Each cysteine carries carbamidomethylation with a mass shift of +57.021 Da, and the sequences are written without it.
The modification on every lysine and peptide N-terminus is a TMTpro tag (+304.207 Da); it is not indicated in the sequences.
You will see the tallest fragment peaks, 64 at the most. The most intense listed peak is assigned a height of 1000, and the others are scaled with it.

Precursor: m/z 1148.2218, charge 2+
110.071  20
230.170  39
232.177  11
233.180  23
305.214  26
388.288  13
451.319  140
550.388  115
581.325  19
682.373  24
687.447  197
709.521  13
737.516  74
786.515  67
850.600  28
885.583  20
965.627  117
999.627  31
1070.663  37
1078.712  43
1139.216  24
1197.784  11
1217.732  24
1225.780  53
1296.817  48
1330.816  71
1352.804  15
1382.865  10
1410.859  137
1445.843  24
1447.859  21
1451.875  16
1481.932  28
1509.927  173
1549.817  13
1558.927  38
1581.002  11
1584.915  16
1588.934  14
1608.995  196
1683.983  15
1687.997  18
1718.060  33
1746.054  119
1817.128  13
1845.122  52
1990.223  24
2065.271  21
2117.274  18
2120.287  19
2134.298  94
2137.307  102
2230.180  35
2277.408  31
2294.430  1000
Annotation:
451.319,y1 +K
550.388,y2 +V
687.447,y3 +H
786.515,y4 +V
885.583,y5 +V
999.627,y6 +N
1070.663,y7 +A
1217.732,y8 +F
1330.816,y9 +L
1445.843,y10 +D
1558.927,y11 +L
737.516,b1 +K
850.600,b2 +L
965.627,b3 +D
1078.712,b4 +L
1225.780,b5 +F
1296.817,b6 +A
1410.859,b7 +N
1509.927,b8 +V
1608.995,b9 +V
1746.054,b10 +H
1845.122,b11 +V
709.521,a1
1197.784,a5
1382.865,a7
1481.932,a8
1581.002,a9
1718.060,a10
1817.128,a11
1139.216,precursor-H2O++
110.071,immonium H
305.214,cleaved tag
Match: KLDLFANVVHVK
Reliability: 99%
Other candidates: none
Mods: only the fixed ones; Calculated monoisotopic mass: 2294.4296 Da; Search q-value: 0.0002; Protein: Isocitrate dehydrogenase [NAD] subunit beta, mitochondrial (Idh3B, Q68FX0); Position in protein: 135-146; Species: Rattus norvegicus; Neutral mass: 2294.429 Da

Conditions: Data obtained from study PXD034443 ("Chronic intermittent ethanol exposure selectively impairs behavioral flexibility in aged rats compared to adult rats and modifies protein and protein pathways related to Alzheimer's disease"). Sample organism: Rattus norvegicus. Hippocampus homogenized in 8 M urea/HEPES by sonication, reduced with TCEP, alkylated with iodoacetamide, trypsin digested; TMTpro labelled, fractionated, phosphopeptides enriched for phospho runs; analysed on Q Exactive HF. Conditions of this sample: material: hippocampus; time: aged (70 weeks old at start); tmt mix: ethanol gavage and water gavage rats; fraction: 24. Protein cleavage by trypsin. Instrument for these spectra: Q Exactive HF.